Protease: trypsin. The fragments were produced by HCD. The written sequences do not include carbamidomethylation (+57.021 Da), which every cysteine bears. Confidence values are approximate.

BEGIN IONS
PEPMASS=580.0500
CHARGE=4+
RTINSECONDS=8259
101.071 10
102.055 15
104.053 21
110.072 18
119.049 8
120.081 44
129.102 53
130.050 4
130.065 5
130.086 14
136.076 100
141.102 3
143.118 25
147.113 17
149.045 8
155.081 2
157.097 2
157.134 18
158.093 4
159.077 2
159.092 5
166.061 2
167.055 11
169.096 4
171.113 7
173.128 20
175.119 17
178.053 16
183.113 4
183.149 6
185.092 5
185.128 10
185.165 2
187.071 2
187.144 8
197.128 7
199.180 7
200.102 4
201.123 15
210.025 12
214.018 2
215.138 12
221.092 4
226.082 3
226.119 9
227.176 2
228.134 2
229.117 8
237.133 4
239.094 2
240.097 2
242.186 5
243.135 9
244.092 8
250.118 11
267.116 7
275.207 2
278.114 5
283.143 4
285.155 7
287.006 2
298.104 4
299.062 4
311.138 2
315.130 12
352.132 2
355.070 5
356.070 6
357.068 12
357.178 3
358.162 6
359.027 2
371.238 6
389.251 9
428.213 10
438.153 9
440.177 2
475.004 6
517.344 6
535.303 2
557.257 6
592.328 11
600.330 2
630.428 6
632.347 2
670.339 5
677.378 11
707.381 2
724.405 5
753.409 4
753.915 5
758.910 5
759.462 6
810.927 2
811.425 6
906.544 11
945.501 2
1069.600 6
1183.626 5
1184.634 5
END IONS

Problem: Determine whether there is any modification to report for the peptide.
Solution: No, nothing to report.

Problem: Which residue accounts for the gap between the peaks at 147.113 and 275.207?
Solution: The step is 128.094; lysine (K) has residue mass 128.095 and matches it.

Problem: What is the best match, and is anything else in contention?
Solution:
1) IAQDLEMYGINYFEIKNKK, probability 90%

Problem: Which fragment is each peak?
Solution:
imm(Q) 101.071
imm(E) 102.055
imm(M) 104.053
imm(F) 120.081
y1-H2O 129.102
y1-NH3 130.086
imm(Y) 136.076
y1 147.113
a2 157.134
b2 185.128
y2 275.207
internal GIN 285.155
internal AQD 315.130
internal MYG 352.132
internal QDL 357.178
internal DLE 358.162
y6-H2O^2 371.238
y3 389.251
b4 428.213
internal YFE 440.177
y4 517.344
y8^2 535.303
y9^2 592.328
y5 630.428
b6 670.339
y11^2 677.378
y12^2 758.910
y7 906.544
y15^2 945.501
y8 1069.600

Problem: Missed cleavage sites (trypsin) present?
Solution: Yes, 2; the enzyme did not cut after K16 and K18.

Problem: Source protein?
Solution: Ezrin (EZR, P15311), residues 194 to 212.

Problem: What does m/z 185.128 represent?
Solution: That's b2 at m/z 185.128, in other words the first 2 residues (IA), charge 1+.